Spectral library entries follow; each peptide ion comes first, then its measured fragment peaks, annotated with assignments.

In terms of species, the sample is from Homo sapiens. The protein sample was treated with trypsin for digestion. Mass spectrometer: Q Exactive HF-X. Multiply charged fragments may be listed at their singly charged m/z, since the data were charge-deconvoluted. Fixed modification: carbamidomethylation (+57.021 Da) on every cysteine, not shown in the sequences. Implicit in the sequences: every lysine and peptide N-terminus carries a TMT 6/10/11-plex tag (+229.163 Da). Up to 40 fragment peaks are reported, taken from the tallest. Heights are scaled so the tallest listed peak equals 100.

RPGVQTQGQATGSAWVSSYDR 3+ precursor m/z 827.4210
112.0506 40
136.0618 100
138.0549 6
152.0567 48
159.0917 19 immonium W
175.1187 43 y1
230.1701 7 intact tag
258.1604 7
312.0490 22
330.0596 22
386.2713 11 b1
406.0573 12
406.0811 9
484.7954 11
498.7934 10 b7++
535.8170 11
540.2401 7 y4
576.5994 6
627.2725 22 y5
684.9763 6
705.8824 10 b12++
726.3414 17 y6
735.9072 7
749.9044 7
784.9257 9 b14++
807.4085 5
912.4192 14 y7
1070.4856 5 y9
1117.0646 12
1127.5081 27 y10
1153.6635 33 a9
1181.6584 60 b9
1228.5541 31 y11
1252.6970 23 b10
1299.5939 17 y12
1353.7496 15 b11
1653.8718 55
2307.3040 9
2463.2273 26
2480.2490 70 parent
ID confidence: 99%

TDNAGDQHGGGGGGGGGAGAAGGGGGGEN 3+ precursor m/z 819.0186
110.0713 18 immonium H
115.0501 9 y1-H2O
133.0608 38 y1
187.0714 18 internal GE
213.7414 9
213.7504 9
227.0663 10
241.0933 8
244.0929 32 y2-H2O
286.1150 8
301.1142 18 y3-H2O
358.1360 12 y4-H2O
396.1624 8
397.1469 8
446.2451 18 b2
454.1682 14
803.3739 54 b6
931.4326 32 b7
1040.4955 9 a8
1068.4915 26 b8
1125.5122 22 b9
1182.5349 11 b10
1239.5544 14 b11
1296.5780 9 b12
1353.5983 16 b13
1410.6188 22 b14
1467.6405 27 b15
1524.6621 34 b16
1553.6873 11 a17
1563.6674 9 b17-H2O
1581.6851 96 b17
1624.7247 25 a18
1634.7043 9 b18-H2O
1652.7234 46 b18
1681.7444 11 a19
1691.7290 19 b19-H2O
1709.7433 100 b19
1752.7878 20 a20
1780.7814 49 b20
1851.8130 12 b21
ID confidence: 99%

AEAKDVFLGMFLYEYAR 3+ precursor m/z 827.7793
120.0807 11 immonium F
133.0429 5
136.0757 17 immonium Y
175.1188 20 y1
213.0866 5
230.1700 27 intact tag
273.2119 5 a1
296.1236 5
314.1346 7
376.2758 5
409.2195 12 y3
430.2497 8 b2
472.2958 13
585.3801 11
745.4113 7
817.4475 5
818.4531 8
859.4539 23
961.4762 6 y7
972.5392 9 b13++
973.5710 74 b5
1063.5710 4
1072.6390 19 b6
1073.5826 10
1149.5374 24 y9
1191.7118 16 a7
1219.7085 25 b7
1262.6210 13 y10
1304.7963 6 a8
1332.7928 15 b8
1389.8134 33 b9
1409.6871 11 y11
1508.7577 15 y12
1520.8539 28 b10
1639.9257 9 a11
1667.9202 25 b11
1781.0078 13 b12
2308.1821 6
2325.2004 68
2481.3225 100 parent
ID confidence: 99%